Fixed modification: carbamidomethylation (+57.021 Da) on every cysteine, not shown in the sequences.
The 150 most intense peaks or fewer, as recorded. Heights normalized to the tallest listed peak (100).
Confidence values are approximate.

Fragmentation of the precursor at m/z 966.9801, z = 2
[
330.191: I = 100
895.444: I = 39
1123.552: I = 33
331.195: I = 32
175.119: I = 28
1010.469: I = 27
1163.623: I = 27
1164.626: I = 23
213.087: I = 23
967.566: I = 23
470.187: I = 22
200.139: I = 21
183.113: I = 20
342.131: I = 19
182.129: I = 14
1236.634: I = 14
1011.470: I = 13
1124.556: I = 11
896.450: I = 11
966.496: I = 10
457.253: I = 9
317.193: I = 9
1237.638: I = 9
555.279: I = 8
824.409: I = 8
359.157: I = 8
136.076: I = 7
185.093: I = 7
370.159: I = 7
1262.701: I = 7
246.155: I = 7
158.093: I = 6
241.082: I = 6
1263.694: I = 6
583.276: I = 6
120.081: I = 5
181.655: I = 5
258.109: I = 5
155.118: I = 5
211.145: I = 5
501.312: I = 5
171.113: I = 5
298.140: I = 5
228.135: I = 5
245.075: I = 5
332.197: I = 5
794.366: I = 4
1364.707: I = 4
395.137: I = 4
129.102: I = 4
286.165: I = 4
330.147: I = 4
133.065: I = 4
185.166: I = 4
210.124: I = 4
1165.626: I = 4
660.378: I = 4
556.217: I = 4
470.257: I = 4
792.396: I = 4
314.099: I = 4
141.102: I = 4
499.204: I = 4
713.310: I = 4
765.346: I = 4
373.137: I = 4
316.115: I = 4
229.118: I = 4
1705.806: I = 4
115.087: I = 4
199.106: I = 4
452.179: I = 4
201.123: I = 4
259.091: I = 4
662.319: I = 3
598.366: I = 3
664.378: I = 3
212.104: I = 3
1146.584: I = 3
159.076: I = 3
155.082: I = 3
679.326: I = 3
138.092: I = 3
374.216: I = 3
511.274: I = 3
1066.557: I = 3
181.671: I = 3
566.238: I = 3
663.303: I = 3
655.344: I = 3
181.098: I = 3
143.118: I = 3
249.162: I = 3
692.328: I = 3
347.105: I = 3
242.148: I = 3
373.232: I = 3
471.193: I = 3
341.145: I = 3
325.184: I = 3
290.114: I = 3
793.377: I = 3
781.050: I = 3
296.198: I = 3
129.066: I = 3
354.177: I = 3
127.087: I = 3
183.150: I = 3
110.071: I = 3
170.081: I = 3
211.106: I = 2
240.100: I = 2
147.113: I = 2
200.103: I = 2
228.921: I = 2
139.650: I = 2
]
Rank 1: QVPDEQLLDACYAIAAR - 99%
Molecular formula: C83H133N23O28S; Precursor error: +2.3 ppm; Share of listed intensity explained: 37%; Observed mass: 1931.946 Da; Order taken from the database: Q1-V2, D4-E5, A13-I14
Peak assignments:
| m/z | ion |
|---|---|
| 136.076 | imm Y |
| 158.093 | y1-NH3 |
| 175.119 | y1 |
| 200.139 | a2 |
| 210.124 | b2-H2O |
| 211.106 | b2-NH3 |
| 228.135 | b2 |
| 246.155 | y2 |
| 317.193 | y3 |
| 325.184 | b3 |
| 342.131 | internal PDE |
| 373.137 | internal DEQ |
| 395.137 | internal ACY |
| 470.187 | internal PDEQ |
| 470.257 | internal QLLD |
| 471.193 | internal PDEQ 13C |
| 501.312 | y5 |
| 664.378 | y6 |
| 792.396 | b7-H2O |
| 793.377 | b7-NH3 |
| 824.409 | y7 |
| 895.444 | y8 |
| 896.450 | y8 13C |
| 1010.469 | y9 |
| 1011.470 | y9 13C |
| 1123.552 | y10 |
| 1124.556 | y10 13C |
| 1236.634 | y11 |
| 1237.638 | y11 13C |
| 1364.707 | y12 |
| 1705.806 | y15 |

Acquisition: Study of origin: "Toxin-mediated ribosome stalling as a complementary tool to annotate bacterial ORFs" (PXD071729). Taxonomy: Mycobacterium tuberculosis H37Rv. The peptides come from proteins digested with trypsin. The experiment used Orbitrap Eclipse as its mass spectrometer.